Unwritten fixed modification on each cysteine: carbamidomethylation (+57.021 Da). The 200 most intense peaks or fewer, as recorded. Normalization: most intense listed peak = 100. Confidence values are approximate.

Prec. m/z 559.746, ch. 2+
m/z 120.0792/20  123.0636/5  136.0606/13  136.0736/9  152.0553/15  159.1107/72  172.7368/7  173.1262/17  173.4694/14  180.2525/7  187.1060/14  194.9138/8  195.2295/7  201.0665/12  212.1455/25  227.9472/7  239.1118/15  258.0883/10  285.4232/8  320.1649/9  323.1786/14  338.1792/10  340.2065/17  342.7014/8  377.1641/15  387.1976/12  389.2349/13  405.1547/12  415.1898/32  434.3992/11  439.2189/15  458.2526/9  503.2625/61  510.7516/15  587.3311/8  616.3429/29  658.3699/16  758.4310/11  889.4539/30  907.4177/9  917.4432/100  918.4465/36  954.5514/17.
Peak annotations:
120.0792,imm F
136.0736,imm Y
201.0665,b_2-H3PO4
212.1455,y_2
258.0883,b_3-H3PO4
323.1786,y_3-NH3
340.2065,y_3
405.1547,b_4-H3PO4
503.2625,y_4
510.7516,precursor-H3PO4++
616.3429,y_5
889.4539,y_8-H3PO4
Candidates, best first: {"MS[Phospho]GFIYQGK[Label:13C(6)15N(2)]": 0.99}
Molecular formula: C41[13C]6H72N9[15N]2O16PS
Monoisotopic mass: 1117.4759 Da
Share of listed intensity explained: 32%
Measured neutral mass: 1117.477 Da

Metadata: organism=Homo sapiens. Instrument of acquisition: Orbitrap Fusion.